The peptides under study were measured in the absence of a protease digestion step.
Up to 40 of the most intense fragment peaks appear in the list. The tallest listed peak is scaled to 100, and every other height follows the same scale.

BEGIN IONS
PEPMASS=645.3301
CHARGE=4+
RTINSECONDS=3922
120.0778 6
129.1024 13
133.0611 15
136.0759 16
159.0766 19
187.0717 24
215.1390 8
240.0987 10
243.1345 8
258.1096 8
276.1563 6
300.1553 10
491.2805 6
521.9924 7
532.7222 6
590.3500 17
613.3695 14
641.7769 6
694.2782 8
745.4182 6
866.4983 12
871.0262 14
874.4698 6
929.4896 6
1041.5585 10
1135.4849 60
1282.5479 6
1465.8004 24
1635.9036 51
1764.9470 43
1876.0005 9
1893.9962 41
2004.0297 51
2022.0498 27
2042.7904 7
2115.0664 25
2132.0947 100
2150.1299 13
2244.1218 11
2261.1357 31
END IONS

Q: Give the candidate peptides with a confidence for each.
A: DALEQQEEGINRLTDYISKVKE
P(correct): 99%

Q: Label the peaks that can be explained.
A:
ion	m/z
y18-H2O	2132.09
y14	1635.90
y17-H2O	2004.03
y15	1764.95
y16	1894.00
y19-H2O	2261.14
y17	2022.05
y12	1465.80
b2	187.07
a2	159.08
y5	590.35
imm Y	136.08
y7	866.50
b3	300.16
internal EQ-H2O	240.10
internal LT	215.14
internal LE	243.13
internal EQ	258.11
y2	276.16
y15-NH3(2+)	874.47

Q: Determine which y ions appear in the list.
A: y2, y5, y7, y12, y14, y15, y16 and y17.

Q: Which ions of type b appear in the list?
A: b2 and b3.

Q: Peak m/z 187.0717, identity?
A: Assignment for m/z 187.0717: b2, i.e. the first 2 residues (DA), charge 1+.

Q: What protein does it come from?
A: PRA1 family protein 3 (ARL6IP5, O75915), residues 167 to 188.